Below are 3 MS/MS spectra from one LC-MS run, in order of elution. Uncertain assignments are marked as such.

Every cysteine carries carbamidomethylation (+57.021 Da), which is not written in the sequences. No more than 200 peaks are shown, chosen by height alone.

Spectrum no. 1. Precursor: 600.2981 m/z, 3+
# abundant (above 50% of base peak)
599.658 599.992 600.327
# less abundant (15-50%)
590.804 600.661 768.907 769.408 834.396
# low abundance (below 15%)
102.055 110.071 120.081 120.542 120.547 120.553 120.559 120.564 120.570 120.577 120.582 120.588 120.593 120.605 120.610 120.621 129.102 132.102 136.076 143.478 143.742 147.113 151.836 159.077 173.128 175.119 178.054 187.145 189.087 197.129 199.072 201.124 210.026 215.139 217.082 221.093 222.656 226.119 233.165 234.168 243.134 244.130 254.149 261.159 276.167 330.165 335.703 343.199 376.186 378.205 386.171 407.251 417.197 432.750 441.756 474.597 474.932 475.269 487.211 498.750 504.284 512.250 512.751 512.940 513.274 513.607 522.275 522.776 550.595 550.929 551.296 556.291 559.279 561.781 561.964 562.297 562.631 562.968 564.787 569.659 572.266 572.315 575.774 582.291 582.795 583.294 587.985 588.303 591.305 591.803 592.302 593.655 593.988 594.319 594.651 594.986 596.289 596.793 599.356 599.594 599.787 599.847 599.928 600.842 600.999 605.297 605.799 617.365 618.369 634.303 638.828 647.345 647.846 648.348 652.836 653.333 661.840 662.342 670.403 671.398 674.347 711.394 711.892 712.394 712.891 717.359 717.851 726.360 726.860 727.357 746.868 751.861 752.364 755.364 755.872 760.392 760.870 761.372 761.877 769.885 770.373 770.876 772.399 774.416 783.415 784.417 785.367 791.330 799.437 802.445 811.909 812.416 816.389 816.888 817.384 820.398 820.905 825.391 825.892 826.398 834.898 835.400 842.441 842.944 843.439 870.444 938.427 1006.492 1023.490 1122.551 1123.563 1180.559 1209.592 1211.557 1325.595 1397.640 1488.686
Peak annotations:
| m/z | ion |
|---|---|
| 132.102 | y1 |
| 159.077 | b2 |
| 343.199 | b4 |
| 572.266 | b6 |
| 1023.490 | b10 |
| 512.250 | b10++ |
| 1122.551 | b11 |
| 561.781 | b11++ |
| 1209.592 | b12 |
| 605.297 | b12++ |
| 661.840 | b13++ |
| 726.360 | b14++ |
| 769.885 | b15++ |
| 834.396 | b16++ |
| 243.134 | y2-H2O |
| 330.165 | y3-H2O |
| 755.364 | y14-H2O++ |
| 811.909 | y15-H2O++ |
| 254.149 | b3-H2O |
| 596.289 | b12-H2O++ |
| 652.836 | b13-H2O++ |
| 717.359 | b14-H2O++ |
| 717.851 | b14-NH3++ |
| 760.870 | b15-H2O++ |
| 825.391 | b16-H2O++ |
| 417.197 | int(SIES) |
| 102.055 | Imm-E |
| 110.071 | Imm-H |
| 512.751 | b10++ isotope |
| 596.793 | b12-H2O++ isotope |
| 605.799 | b12++ isotope |
| 653.333 | b13-H2O++ isotope |
| 662.342 | b13++ isotope |
| 726.860 | b14++ isotope |
| 727.357 | b14++ 2nd isotope |
| 755.872 | y14-H2O++ isotope |
| 761.372 | b15-H2O++ isotope |
| 761.877 | b15-H2O++ 2nd isotope |
| 812.416 | y15-H2O++ isotope |
| 825.892 | b16-H2O++ isotope |
| 826.398 | b16-H2O++ 2nd isotope |
| 834.898 | b16++ isotope |
| 835.400 | b16++ 2nd isotope |
| 1123.563 | b11 isotope |
Assignment: GTIANDKGEHVSIESEI
Match confidence: 99%
Lower-ranked matches: n/a
Protein: Mitotic chromosome and X-chromosome-associated protein mix-1 (mix-1, Q09591) | Measured neutral mass: 1797.872 Da | Specificity: one end was not made by the enzyme | Order not fixed by the main ion series: G1-T2, I3-A4, N5-D6, K7-H10

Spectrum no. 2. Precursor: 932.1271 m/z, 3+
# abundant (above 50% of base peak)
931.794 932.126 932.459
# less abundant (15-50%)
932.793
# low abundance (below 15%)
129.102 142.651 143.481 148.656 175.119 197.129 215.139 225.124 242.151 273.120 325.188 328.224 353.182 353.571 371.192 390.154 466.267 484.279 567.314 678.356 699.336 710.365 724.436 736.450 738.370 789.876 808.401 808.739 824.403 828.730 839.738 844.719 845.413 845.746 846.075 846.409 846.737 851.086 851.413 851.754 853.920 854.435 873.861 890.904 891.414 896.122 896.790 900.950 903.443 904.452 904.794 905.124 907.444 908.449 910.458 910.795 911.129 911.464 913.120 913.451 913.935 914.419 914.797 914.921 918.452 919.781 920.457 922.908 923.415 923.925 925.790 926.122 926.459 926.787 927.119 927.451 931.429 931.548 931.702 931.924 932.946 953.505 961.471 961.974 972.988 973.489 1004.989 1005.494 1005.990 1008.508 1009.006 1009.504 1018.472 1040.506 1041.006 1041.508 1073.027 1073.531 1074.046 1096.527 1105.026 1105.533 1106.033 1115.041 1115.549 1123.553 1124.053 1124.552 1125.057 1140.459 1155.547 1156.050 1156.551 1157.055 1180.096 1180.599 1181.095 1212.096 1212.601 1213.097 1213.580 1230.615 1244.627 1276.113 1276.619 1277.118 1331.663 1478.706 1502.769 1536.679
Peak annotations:
| m/z | ion |
|---|---|
| 175.119 | y1 |
| 678.356 | y6 |
| 920.457 | y8 |
| 789.876 | y13++ |
| 853.920 | y14++ |
| 961.471 | y16++ |
| 1004.989 | y17++ |
| 1040.506 | y18++ |
| 1105.026 | y19++ |
| 1155.547 | y20++ |
| 1212.096 | y21++ |
| 808.401 | y21+++ |
| 1276.113 | y22++ |
| 851.086 | y22+++ |
| 371.192 | b3 |
| 484.279 | b4 |
| 1115.041 | b19++ |
| 903.443 | y8-NH3 |
| 1244.627 | y11-H2O |
| 845.413 | y14-NH3++ |
| 972.988 | y17-CH4SO++ |
| 1008.508 | y18-CH4SO++ |
| 1073.027 | y19-CH4SO++ |
| 1096.527 | y19-NH3++ |
| 1123.553 | y20-CH4SO++ |
| 1180.096 | y21-CH4SO++ |
| 225.124 | b2-H2O |
| 353.182 | b3-H2O |
| 466.267 | b4-H2O |
| 567.314 | b5-H2O |
| 854.435 | b8-H2O |
| 215.139 | a2 |
| 910.458 | prec-CH4SO+++ |
| 925.790 | prec-H2O+++ |
| 931.794 | prec+++ |
| 808.739 | y21+++ isotope |
| 851.413 | y22+++ isotope |
| 851.754 | y22+++ 2nd isotope |
| 904.452 | y8-NH3 isotope |
| 910.795 | prec-CH4SO+++ isotope |
| 911.129 | prec-CH4SO+++ 2nd isotope |
| 911.464 | prec-CH4SO+++ 3rd isotope |
| 926.122 | prec-H2O+++ isotope |
| 926.459 | prec-H2O+++ 2nd isotope |
| 926.787 | prec-H2O+++ 3rd isotope |
| 932.126 | prec+++ isotope |
| 932.459 | prec+++ 2nd isotope |
| 932.793 | prec+++ 3rd isotope |
| 961.974 | y16++ isotope |
| 973.489 | y17-CH4SO++ isotope |
| 1005.494 | y17++ isotope |
| 1005.990 | y17++ 2nd isotope |
| 1009.006 | y18-CH4SO++ isotope |
| 1009.504 | y18-CH4SO++ 2nd isotope |
| 1041.006 | y18++ isotope |
| 1041.508 | y18++ 2nd isotope |
| 1073.531 | y19-CH4SO++ isotope |
| 1105.533 | y19++ isotope |
| 1106.033 | y19++ 2nd isotope |
| 1115.549 | b19++ isotope |
| 1124.053 | y20-CH4SO++ isotope |
| 1124.552 | y20-CH4SO++ 2nd isotope |
| 1125.057 | y20-CH4SO++ 3rd isotope |
| 1156.050 | y20++ isotope |
| 1156.551 | y20++ 2nd isotope |
| 1157.055 | y20++ 3rd isotope |
| 1180.599 | y21-CH4SO++ isotope |
| 1181.095 | y21-CH4SO++ 2nd isotope |
| 1212.601 | y21++ isotope |
| 1213.097 | y21++ 2nd isotope |
| 1276.619 | y22++ isotope |
| 1277.118 | y22++ 2nd isotope |
Assignment: ELQLTEASSQKCRDLNNQLATAM[+15.9949]R isolated at M+1
Match confidence: 99%
Lower-ranked matches: n/a
Protein: Mitotic chromosome and X-chromosome-associated protein mix-1 (mix-1, Q09591) | Measured neutral mass: 2793.359 Da (M+1 peak) | Order not fixed by the main ion series: E1-L2, S9-Q10, C12-N16, N17-Q18, A20-M23

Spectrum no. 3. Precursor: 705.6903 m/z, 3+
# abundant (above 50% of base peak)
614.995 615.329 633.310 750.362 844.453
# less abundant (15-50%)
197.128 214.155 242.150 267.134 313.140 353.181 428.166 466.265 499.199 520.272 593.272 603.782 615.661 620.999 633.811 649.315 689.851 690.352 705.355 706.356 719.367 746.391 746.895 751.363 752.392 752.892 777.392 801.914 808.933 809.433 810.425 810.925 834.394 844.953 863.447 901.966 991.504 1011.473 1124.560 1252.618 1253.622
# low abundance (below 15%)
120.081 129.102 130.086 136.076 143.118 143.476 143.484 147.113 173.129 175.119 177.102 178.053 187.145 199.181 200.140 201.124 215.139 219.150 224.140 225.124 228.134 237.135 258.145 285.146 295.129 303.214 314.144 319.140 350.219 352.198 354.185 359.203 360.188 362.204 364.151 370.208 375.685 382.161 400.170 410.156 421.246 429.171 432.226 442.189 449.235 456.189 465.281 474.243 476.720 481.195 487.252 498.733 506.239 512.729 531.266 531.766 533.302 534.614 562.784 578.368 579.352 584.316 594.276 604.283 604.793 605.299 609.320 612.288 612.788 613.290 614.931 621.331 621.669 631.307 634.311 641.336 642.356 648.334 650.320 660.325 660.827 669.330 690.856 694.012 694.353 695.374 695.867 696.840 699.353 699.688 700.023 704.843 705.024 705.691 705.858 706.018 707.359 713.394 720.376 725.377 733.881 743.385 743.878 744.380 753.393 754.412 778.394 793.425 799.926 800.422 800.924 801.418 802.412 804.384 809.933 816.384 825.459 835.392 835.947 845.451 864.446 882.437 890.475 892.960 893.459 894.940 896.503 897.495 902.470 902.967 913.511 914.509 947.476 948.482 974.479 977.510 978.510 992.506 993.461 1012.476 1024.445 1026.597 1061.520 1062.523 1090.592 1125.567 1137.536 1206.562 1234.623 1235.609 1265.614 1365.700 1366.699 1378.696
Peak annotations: none
Assignment: no confident match
Measured neutral mass: 2114.049 Da

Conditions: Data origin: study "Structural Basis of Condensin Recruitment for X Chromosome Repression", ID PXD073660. Species: Caenorhabditis elegans. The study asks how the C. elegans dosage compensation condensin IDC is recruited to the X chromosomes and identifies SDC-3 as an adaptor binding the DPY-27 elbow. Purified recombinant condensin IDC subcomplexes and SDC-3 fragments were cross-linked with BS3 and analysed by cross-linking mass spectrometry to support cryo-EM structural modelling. Recombinant proteins cross-linked with 0.5 mM BS3, cross-linked bands excised from SDS-PAGE, in-gel trypsin digest; Vanquish Neo with 50 cm µPAC Neo column, 60 min gradient; Orbitrap Ascend DDA, stepped HCD. Protein cleavage by trypsin. The experiment used Orbitrap Ascend as its mass spectrometer.